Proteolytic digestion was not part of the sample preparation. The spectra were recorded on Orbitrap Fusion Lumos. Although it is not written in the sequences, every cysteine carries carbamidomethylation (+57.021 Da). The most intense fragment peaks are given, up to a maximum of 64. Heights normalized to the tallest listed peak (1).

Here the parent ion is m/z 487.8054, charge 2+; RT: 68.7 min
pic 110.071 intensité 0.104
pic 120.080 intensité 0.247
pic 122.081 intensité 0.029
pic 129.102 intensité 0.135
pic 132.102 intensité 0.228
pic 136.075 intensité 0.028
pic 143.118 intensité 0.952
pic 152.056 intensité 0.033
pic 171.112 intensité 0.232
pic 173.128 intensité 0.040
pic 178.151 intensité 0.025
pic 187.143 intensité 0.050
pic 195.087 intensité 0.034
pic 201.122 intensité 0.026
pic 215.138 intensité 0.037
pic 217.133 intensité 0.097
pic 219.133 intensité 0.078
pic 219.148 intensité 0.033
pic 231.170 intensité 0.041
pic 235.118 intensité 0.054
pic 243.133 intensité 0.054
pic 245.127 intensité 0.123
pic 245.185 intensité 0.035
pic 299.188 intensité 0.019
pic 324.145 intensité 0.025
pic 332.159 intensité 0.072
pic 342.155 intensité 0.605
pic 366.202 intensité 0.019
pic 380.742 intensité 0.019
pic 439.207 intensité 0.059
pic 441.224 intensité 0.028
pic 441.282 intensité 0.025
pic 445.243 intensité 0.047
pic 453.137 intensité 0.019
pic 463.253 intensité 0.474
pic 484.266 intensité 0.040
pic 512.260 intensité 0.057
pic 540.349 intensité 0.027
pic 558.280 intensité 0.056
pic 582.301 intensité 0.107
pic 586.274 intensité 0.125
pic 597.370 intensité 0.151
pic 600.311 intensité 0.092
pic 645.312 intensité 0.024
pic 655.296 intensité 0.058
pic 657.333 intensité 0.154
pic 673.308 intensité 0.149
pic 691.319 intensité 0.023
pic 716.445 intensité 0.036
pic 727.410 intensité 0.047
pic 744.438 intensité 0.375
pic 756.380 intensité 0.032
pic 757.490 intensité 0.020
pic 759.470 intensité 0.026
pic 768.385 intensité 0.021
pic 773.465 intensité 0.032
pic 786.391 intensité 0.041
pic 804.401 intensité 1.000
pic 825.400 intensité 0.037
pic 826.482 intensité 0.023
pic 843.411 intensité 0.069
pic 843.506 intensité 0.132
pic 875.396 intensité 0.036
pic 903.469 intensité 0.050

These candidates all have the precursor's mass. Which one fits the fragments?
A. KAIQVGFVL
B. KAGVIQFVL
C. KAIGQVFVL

Answer: A

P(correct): 0.99
Explained peaks: 120.08 (Imm-F), 132.10 (y1), 231.17 (y2), 299.19 (b6++), 441.28 (b4), 540.35 (b5), 597.37 (b6), 716.45 (a7), 727.41 (b7-NH3), 744.44 (b7), 826.48 (b8-NH3), 843.51 (b8)
Another precursor seems to contribute: AVFGHPFSL/2 at m/z 487.76, with 171.11 (b2), 219.13 (y2), 366.20 (y3), 463.25 (y4), 512.26 (b5), 600.31 (y5), 657.33 (y6), 756.38 (b7), 804.40 (y7), 843.41 (b8), 903.47 (y8)